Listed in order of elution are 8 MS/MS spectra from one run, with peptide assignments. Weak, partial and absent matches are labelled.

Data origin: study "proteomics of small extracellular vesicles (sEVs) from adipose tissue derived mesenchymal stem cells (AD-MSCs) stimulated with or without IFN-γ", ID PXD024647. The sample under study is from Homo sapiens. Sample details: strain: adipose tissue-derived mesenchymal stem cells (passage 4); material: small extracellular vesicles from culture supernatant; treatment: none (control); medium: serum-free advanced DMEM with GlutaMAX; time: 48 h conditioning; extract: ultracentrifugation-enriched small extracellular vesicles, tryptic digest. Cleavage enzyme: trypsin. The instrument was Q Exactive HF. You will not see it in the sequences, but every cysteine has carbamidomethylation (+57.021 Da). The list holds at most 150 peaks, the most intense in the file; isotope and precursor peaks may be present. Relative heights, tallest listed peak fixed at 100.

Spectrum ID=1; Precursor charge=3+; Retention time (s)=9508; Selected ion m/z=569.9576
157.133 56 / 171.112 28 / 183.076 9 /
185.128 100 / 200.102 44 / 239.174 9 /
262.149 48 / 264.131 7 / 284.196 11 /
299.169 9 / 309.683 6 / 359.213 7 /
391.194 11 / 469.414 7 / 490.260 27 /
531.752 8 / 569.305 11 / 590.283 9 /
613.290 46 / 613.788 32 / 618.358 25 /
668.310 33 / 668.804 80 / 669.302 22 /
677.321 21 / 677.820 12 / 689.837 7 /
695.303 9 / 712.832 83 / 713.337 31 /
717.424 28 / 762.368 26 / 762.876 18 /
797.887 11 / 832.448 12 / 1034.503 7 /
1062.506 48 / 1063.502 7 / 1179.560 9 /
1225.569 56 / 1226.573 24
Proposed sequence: IAVAQYS(fo)DDVKVESR (90%)
Intensity explained: 92%
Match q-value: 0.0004
What each peak is: 262.149 -> y2; 391.194 -> y3; 490.260 -> y4; 618.358 -> y5; 309.683 -> y5²⁺; 717.424 -> y6; 359.213 -> y6²⁺; 832.448 -> y7; 1062.506 -> y9; 531.752 -> y9²⁺; 1225.569 -> y10; 613.290 -> y10²⁺; 677.321 -> y11²⁺; 712.832 -> y12²⁺; 762.368 -> y13²⁺; 797.887 -> y14²⁺; 185.128 -> b2; 284.196 -> b3; 668.310 -> y11-H2O²⁺; 668.804 -> y11-NH3²⁺; 157.133 -> a2; 171.112 -> int AV; 200.102 -> int AQ; 299.169 -> int VAQ; 613.788 -> y10²⁺ 13C; 669.302 -> y11-NH3²⁺ 13C; 677.820 -> y11²⁺ 13C; 713.337 -> y12²⁺ 13C; 762.876 -> y13²⁺ 13C; 1063.502 -> y9 13C; 1226.573 -> y10 13C

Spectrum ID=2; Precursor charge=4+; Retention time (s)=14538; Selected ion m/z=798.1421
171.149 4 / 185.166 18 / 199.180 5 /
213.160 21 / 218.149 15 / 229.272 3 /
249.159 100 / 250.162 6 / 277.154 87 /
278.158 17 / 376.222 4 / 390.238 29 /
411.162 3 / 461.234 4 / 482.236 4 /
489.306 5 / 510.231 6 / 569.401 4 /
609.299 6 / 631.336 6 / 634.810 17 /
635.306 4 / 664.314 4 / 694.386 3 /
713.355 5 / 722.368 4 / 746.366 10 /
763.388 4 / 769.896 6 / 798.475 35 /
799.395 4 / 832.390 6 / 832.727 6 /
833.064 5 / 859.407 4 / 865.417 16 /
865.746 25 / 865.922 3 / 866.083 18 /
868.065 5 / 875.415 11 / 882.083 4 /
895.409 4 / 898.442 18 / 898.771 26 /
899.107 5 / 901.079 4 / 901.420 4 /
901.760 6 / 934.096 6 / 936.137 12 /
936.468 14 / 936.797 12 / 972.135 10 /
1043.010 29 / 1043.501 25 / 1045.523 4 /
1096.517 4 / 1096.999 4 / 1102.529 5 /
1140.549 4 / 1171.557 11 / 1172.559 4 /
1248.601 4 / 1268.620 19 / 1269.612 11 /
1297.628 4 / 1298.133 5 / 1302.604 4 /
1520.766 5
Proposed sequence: YLIVVTDGHPLEGYKEP(ox)CGGLEDAVNEAK (20%) or YLIVVTDGHP(ox)LEGYKEPCGGLEDAVNEAK (15%)
The peaks do not settle the modification site.
What each peak is for the first candidate: 218.149 -> y2; 461.234 -> y4; 631.336 -> y6; 746.366 -> y7; 875.415 -> y8; 1045.523 -> y10; 1102.529 -> y11; 1096.517 -> y20²⁺; 868.065 -> y24³⁺; 901.079 -> y25³⁺; 934.096 -> y26³⁺; 277.154 -> b2; 390.238 -> b3; 489.306 -> b4; 249.159 -> a2; 185.166 -> int IV-CO; 213.160 -> int IV; 411.162 -> int TDGH; 250.162 -> a2 13C; 278.158 -> b2 13C; 901.420 -> y25³⁺ 13C; 901.760 -> y25³⁺ 13C2

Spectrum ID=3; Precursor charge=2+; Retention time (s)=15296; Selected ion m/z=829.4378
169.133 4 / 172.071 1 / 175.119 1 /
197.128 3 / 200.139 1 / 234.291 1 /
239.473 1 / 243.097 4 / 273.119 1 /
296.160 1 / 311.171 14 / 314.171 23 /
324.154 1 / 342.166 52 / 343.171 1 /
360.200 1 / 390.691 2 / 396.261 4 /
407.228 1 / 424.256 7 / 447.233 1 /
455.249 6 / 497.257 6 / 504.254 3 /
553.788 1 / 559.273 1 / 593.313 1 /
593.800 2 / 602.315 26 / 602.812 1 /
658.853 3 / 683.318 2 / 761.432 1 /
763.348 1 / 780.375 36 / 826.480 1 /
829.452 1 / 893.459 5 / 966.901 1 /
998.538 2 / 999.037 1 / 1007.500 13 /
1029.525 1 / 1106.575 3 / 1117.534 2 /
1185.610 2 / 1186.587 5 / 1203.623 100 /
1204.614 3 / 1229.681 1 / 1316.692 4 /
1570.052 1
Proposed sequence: (fo)-VDVIPVNLPGEHGQR (90%)
Intensity explained: 93%
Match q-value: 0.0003
What each peak is: 175.119 -> y1; 360.200 -> y3; 497.257 -> y4; 683.318 -> y6; 780.375 -> y7; 390.691 -> y7²⁺; 893.459 -> y8; 447.233 -> y8²⁺; 1007.500 -> y9; 504.254 -> y9²⁺; 1106.575 -> y10; 553.788 -> y10²⁺; 1203.623 -> y11; 602.315 -> y11²⁺; 658.853 -> y12²⁺; 243.097 -> b2; 342.166 -> b3; 455.249 -> b4; 763.348 -> y7-NH3; 1185.610 -> y11-H2O; 1186.587 -> y11-NH3; 593.313 -> y11-H2O²⁺; 593.800 -> y11-NH3²⁺; 324.154 -> b3-H2O; 314.171 -> a3; 169.133 -> int PV-CO; 197.128 -> int PV; 311.171 -> int PVN; 424.256 -> int IPVN; 343.171 -> b3 13C; 602.812 -> y11²⁺ 13C

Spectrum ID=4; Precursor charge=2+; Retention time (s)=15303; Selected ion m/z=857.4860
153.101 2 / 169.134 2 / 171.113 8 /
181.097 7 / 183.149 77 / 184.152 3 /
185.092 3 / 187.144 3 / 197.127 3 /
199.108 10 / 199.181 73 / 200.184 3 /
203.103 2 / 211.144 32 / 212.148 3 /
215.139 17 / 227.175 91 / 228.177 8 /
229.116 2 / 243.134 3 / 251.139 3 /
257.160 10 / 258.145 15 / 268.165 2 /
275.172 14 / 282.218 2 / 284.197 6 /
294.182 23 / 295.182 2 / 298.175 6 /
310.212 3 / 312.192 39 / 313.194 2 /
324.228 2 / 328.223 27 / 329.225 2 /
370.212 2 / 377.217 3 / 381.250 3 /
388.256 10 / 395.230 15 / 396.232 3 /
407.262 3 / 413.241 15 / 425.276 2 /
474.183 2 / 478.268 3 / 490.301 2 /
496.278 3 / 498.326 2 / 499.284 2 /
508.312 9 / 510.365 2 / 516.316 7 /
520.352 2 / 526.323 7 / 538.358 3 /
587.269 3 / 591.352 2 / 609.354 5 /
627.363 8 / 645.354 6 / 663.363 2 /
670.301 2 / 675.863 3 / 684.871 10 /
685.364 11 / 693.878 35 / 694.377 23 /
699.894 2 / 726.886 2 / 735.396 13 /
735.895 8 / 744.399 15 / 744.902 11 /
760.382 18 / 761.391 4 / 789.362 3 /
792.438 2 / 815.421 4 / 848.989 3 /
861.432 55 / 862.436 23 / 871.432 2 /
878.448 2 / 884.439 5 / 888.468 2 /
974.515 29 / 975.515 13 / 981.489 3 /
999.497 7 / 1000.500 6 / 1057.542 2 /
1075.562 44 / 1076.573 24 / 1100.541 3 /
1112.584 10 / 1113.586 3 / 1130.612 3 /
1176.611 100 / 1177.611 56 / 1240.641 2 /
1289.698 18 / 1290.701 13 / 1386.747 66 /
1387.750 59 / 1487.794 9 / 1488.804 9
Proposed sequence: LLTPITTLTS(fo)EQIQK (90%)
Intensity explained: 88%
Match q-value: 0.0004
What each peak is: 275.172 -> y2; 388.256 -> y3; 516.316 -> y4; 645.354 -> y5; 760.382 -> y6; 861.432 -> y7; 974.515 -> y8; 1075.562 -> y9; 1176.611 -> y10; 1289.698 -> y11; 1386.747 -> y12; 693.878 -> y12²⁺; 1487.794 -> y13; 744.399 -> y13²⁺; 227.175 -> b2; 328.223 -> b3; 425.276 -> b4; 538.358 -> b5; 257.160 -> y2-H2O; 258.145 -> y2-NH3; 499.284 -> y4-NH3; 684.871 -> y12-H2O²⁺; 685.364 -> y12-NH3²⁺; 735.396 -> y13-H2O²⁺; 792.438 -> y14-NH3²⁺; 310.212 -> b3-H2O; 407.262 -> b4-H2O; 520.352 -> b5-H2O; 199.181 -> a2; 510.365 -> a5; 171.113 -> int TP-CO; 181.097 -> int TP-H2O; 183.149 -> int PI-CO; 185.092 -> int TT-H2O; 187.144 -> int LT-CO; 197.127 -> int LT-H2O; 199.108 -> int TP; 203.103 -> int TT; 211.144 -> int PI; 215.139 -> int LT; 294.182 -> int LTP-H2O; 312.192 -> int LTP; 370.212 -> int QIQ; 413.241 -> int TPIT; 474.183 -> int TS(fo)EQ; 526.323 -> int PITTL; 184.152 -> int PI-CO 13C; 200.184 -> a2 13C; 212.148 -> int PI 13C; 228.177 -> b2 13C; 295.182 -> int LTP-H2O 13C; 313.194 -> int LTP 13C; 329.225 -> b3 13C; 694.377 -> y12²⁺ 13C; 735.895 -> y13-H2O²⁺ 13C; 744.902 -> y13²⁺ 13C; 761.391 -> y6 13C; 862.436 -> y7 13C; 975.515 -> y8 13C; 1076.573 -> y9 13C; 1177.611 -> y10 13C; 1290.701 -> y11 13C; 1387.750 -> y12 13C; 1488.804 -> y13 13C

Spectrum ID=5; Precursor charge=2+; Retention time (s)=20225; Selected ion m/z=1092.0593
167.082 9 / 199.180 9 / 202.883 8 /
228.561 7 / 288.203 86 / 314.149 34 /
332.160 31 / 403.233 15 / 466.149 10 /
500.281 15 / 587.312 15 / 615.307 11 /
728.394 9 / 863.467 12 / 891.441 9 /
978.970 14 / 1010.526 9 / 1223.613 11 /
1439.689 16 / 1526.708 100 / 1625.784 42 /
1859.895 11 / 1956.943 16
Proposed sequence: LLPSFVSSENAFYLS(fo)PDIR (55%) or LLPSFVSS(fo)ENAFYLSPDIR (20%)
The peaks do not settle the modification site.
What each peak is for the first candidate: 288.203 -> y2; 403.233 -> y3; 500.281 -> y4; 615.307 -> y5; 728.394 -> y6; 891.441 -> y7; 1223.613 -> y10; 1439.689 -> y12; 1526.708 -> y13; 1625.784 -> y14; 1859.895 -> y16; 1956.943 -> y17; 978.970 -> y17²⁺; 199.180 -> a2; 314.149 -> int PSF-H2O; 332.160 -> int PSF

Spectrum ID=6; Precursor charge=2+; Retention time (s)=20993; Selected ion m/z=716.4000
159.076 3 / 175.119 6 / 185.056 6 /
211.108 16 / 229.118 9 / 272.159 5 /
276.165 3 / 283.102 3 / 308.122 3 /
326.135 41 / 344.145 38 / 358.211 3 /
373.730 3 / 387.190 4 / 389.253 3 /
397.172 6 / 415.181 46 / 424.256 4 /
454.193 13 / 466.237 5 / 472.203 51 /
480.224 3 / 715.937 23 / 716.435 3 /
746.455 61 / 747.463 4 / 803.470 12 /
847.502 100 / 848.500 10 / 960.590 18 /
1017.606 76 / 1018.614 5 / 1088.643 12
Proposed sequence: (fo)-LSDAGITPLFLTR (85%)
Intensity explained: 90%
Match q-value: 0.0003
What each peak is: 175.119 -> y1; 276.165 -> y2; 389.253 -> y3; 746.455 -> y6; 373.730 -> y6²⁺; 847.502 -> y7; 424.256 -> y7²⁺; 960.590 -> y8; 1017.606 -> y9; 1088.643 -> y10; 229.118 -> b2; 344.145 -> b3; 415.181 -> b4; 472.203 -> b5; 211.108 -> b2-H2O; 326.135 -> b3-H2O; 397.172 -> b4-H2O; 454.193 -> b5-H2O; 387.190 -> a4; 272.159 -> int GIT; 358.211 -> int PLF; 747.463 -> y6 13C; 848.500 -> y7 13C; 1018.614 -> y9 13C

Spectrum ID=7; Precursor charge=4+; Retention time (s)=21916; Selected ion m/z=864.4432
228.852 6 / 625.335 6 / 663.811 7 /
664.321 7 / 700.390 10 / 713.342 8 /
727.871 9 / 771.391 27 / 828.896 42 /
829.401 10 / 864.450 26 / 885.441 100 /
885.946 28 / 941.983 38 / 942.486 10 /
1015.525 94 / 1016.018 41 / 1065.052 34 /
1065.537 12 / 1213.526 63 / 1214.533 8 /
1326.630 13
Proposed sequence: YPPPAVESDAADIVFLIDSSE(me)GVRPDGFAHIR (20%) or YPPPAVESDAADIVFLIDSSEGVRPD(me)GFAHIR (10%)
The peaks do not settle the modification site.
What each peak is for the first candidate: 700.390 -> y6; 727.871 -> y13²⁺; 771.391 -> y14²⁺; 828.896 -> y15²⁺; 885.441 -> y16²⁺; 941.983 -> y17²⁺; 1015.525 -> y18²⁺; 1065.052 -> y19²⁺; 1065.537 -> y30³⁺; 625.335 -> b6; 1213.526 -> b12; 1326.630 -> b13; 829.401 -> y15²⁺ 13C; 885.946 -> y16²⁺ 13C; 942.486 -> y17²⁺ 13C; 1016.018 -> y18²⁺ 13C; 1214.533 -> b12 13C

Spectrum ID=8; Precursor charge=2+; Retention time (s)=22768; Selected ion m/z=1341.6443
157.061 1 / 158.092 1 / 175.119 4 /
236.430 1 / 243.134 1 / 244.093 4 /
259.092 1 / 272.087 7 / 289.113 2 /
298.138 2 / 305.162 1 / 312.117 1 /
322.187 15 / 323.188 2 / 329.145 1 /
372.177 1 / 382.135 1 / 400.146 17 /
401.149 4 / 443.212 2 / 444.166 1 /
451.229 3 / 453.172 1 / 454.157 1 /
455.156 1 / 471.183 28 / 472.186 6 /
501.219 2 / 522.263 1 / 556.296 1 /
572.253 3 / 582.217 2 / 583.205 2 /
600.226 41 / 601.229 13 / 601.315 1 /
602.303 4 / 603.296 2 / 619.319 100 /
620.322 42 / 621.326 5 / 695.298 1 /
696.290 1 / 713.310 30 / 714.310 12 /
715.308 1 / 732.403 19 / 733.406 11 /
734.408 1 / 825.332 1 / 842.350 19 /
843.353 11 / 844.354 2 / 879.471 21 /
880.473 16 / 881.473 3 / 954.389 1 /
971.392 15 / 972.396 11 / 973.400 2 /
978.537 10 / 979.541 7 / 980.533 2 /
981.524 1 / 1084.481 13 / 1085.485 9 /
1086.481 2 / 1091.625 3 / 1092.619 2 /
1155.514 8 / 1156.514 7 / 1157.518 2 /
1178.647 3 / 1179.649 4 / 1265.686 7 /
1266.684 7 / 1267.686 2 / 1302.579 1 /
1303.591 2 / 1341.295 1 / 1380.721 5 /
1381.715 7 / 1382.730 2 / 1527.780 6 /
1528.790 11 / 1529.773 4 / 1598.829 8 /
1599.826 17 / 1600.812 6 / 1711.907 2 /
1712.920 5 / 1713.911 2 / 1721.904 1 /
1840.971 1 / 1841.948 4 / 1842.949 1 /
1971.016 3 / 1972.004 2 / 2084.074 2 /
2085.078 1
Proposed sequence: (fo)-GADQAELEEIAFDSSLVFIPAEFR (90%)
Intensity explained: 89%
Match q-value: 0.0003
What each peak is: 175.119 -> y1; 322.187 -> y2; 451.229 -> y3; 522.263 -> y4; 619.319 -> y5; 732.403 -> y6; 879.471 -> y7; 978.537 -> y8; 1091.625 -> y9; 1178.647 -> y10; 1265.686 -> y11; 1380.721 -> y12; 1527.780 -> y13; 1598.829 -> y14; 1711.907 -> y15; 157.061 -> b2; 272.087 -> b3; 400.146 -> b4; 471.183 -> b5; 600.226 -> b6; 713.310 -> b7; 842.350 -> b8; 971.392 -> b9; 1084.481 -> b10; 1155.514 -> b11; 1302.579 -> b12; 158.092 -> y1-NH3; 305.162 -> y2-NH3; 601.315 -> y5-H2O; 382.135 -> b4-H2O; 453.172 -> b5-H2O; 454.157 -> b5-NH3; 582.217 -> b6-H2O; 695.298 -> b7-H2O; 696.290 -> b7-NH3; 825.332 -> b8-NH3; 244.093 -> a3; 243.134 -> int EL; 259.092 -> int EE; 298.138 -> int PAE; 329.145 -> int QAE; 372.177 -> int ELE; 443.212 -> int AELE; 501.219 -> int ELEE; 323.188 -> y2 13C; 401.149 -> b4 13C; 455.156 -> b5-NH3 13C; 472.186 -> b5 13C; 601.229 -> b6 13C; 620.322 -> y5 13C; 621.326 -> y5 13C2; 714.310 -> b7 13C; 715.308 -> b7 13C2; 733.406 -> y6 13C; 734.408 -> y6 13C2; 843.353 -> b8 13C; 844.354 -> b8 13C2; 880.473 -> y7 13C; 881.473 -> y7 13C2; 972.396 -> b9 13C; 973.400 -> b9 13C2; 979.541 -> y8 13C; 1085.485 -> b10 13C; 1086.481 -> b10 13C2; 1092.619 -> y9 13C; 1156.514 -> b11 13C; 1157.518 -> b11 13C2; 1179.649 -> y10 13C; 1266.684 -> y11 13C; 1267.686 -> y11 13C2; 1381.715 -> y12 13C; 1528.790 -> y13 13C